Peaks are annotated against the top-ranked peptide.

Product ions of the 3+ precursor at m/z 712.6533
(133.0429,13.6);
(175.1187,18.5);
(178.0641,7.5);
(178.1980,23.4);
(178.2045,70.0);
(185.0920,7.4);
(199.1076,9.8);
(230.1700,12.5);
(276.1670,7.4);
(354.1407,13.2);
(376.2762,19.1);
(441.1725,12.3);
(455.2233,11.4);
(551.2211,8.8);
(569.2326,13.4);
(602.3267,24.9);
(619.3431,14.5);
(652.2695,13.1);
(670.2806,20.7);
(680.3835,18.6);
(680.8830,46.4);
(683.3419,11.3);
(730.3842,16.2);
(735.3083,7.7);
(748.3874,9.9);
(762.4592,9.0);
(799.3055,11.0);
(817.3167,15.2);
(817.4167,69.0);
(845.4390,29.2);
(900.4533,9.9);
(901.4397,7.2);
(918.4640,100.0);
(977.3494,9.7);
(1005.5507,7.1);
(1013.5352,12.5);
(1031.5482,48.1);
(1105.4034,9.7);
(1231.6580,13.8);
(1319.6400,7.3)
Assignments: 133.0429 imm C(cam) | 175.1187 y1 | 354.1407 b3 | 441.1725 b4 | 551.2211 b5-H2O | 569.2326 b5 | 602.3267 y5 | 652.2695 b6-H2O | 670.2806 b6 | 730.3842 y6 | 799.3055 b7-H2O | 817.3167 b7 | 817.4167 y7 | 900.4533 y8-H2O | 901.4397 y8-NH3 | 918.4640 y8 | 977.3494 b8 | 1013.5352 y9-H2O | 1031.5482 y9 | 1105.4034 b9 | 1319.6400 y11
Likeliest peptide: SEHSQTM[Oxidation]C[Carbamidomethyl]QLTSQNEALR 99%
Modified residues: oxidation on M7 and carbamidomethylation on C8; Calculated monoisotopic mass: 2134.9372 Da; Intensity explained: 57%; Taxon: Mus musculus

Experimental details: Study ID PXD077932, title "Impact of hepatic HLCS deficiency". The sample comes from Mus musculus. Cleavage enzyme: trypsin. Fragmentation was carried out by HCD, with Orbitrap Fusion Lumos as the instrument.